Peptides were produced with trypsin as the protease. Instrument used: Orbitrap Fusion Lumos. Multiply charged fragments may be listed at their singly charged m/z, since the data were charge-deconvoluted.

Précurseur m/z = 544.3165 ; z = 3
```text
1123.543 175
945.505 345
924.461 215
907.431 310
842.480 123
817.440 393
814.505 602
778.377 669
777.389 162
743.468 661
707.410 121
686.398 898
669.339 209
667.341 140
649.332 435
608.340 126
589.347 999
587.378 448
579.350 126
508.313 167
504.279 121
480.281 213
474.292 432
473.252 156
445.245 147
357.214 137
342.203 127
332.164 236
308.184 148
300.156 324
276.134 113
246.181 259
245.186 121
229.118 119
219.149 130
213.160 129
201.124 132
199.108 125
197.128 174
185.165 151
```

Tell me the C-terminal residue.
Lysine, K.

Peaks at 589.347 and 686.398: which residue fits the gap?
Here the gap is 97.051, a match for proline (P) with its residue mass of 97.053.

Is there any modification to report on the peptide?
None to report.

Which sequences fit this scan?
PLHIGAPMAGVIVEVK
How sure: secure

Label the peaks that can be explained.
185.165 is int. VI-CO, 201.124 is int. VE-CO, 213.160 is int. VI, 229.118 is int. VE, 246.181 is y2, 342.203 is int. IVE, 357.214 is y3-H2O, 473.252 is b10++, 474.292 is y4, 587.378 is y5, 589.347 is b6, 686.398 is b7, 743.468 is y7, 814.505 is y8, 817.440 is b8, 945.505 is b10

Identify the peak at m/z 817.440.
The peak at m/z 817.440 is the ion b8, which here means the first 8 residues (PLHIGAPM), charge 1+.

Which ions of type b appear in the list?
b6, b7, b8 and b10.

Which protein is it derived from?
Pyruvate carboxylase 1 (PYC1, P11154), residues 1100 to 1115.